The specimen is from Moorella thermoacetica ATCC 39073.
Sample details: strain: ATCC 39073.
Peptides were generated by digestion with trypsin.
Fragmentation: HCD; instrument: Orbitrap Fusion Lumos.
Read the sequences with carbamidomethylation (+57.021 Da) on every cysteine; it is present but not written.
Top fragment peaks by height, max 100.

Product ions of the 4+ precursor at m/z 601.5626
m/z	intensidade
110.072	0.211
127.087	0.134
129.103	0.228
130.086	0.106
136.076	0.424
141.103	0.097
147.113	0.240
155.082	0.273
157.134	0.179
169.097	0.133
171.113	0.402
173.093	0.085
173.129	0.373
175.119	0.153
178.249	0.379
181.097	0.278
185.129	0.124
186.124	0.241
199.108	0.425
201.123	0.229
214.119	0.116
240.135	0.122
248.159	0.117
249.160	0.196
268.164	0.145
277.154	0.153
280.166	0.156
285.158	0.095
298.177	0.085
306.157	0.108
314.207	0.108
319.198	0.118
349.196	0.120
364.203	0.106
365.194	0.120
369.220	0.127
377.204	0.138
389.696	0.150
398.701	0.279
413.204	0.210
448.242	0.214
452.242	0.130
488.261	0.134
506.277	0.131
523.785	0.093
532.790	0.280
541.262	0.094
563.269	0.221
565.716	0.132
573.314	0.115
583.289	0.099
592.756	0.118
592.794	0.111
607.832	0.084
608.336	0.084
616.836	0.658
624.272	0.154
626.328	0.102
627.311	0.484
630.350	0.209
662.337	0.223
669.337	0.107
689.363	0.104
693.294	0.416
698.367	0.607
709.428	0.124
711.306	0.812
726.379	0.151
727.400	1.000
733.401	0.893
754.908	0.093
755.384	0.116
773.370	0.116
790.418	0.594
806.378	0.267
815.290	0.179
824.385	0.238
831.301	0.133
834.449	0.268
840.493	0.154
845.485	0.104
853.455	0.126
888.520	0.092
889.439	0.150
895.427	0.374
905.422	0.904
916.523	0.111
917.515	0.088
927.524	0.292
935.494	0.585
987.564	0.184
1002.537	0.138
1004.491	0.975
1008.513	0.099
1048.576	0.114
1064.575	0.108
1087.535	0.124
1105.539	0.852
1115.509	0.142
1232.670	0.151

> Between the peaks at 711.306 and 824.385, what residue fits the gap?
For a gap of 113.079, the match is leucine or isoleucine (L/I), with residue mass 113.084.

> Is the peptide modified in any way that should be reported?
Modifications to report: none.

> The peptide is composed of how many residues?
24 amino acid residues.

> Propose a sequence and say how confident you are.
AGVHSGDSIAIYPAHSLPPGVTEK
How sure: 99%
Next best: none

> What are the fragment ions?
147.113 = y1, 377.204 = y3, 630.350 = y6, 727.400 = y7, 364.203 = y7(2+), 927.524 = y9, 1064.575 = y10, 532.790 = y10(2+), 1232.670 = y12, 616.836 = y12(2+), 698.367 = y13(2+), 754.908 = y14(2+), 365.194 = b4, 624.272 = b7, 711.306 = b8, 824.385 = b9, 895.427 = b10, 1008.513 = b11, 129.103 = y1-18, 130.086 = y1-17, 523.785 = y10-18(2+), 607.832 = y12-18(2+), 689.363 = y13-18(2+), 693.294 = b8-18, 806.378 = b9-18, 773.370 = b16-18(2+), 280.166 = SLP-18 internal, 298.177 = SLP internal, 306.157 = PAH internal, 110.072 = imm(H), 136.076 = imm(Y), 608.336 = y12-18(2+)+i
Probable co-eluting peptide: GPITTPVGTGFR [z=2] - 155.082 = b2, 175.119 = y1, 268.164 = b3, 733.401 = y7, 834.449 = y8, 935.494 = y9, 1048.576 = y10